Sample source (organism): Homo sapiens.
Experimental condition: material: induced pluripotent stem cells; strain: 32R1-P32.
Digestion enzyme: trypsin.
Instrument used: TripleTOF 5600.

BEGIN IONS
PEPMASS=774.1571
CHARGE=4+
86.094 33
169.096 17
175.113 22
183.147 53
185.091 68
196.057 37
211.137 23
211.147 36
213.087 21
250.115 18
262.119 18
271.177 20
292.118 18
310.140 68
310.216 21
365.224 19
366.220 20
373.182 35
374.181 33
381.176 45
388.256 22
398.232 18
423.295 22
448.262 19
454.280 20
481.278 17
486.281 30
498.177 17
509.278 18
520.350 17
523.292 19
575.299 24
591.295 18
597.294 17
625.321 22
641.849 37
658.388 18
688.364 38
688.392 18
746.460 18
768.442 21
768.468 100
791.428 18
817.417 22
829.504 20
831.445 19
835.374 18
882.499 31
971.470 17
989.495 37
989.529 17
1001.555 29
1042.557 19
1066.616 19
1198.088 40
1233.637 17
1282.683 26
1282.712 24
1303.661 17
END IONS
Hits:
* NFSGTASTSLLGPPPGLLTPPVATELSQNAR | 0.60
Neutral mass: 3092.599 Da
Fragment assignments: imm L/I = 86.094, b2 = 262.119, y5 = 575.299, y12^2 = 641.849, y6 = 688.364, y7 = 817.417, b9-H2O = 835.374, y17^2 = 882.499, y9 = 989.495, y12 = 1282.683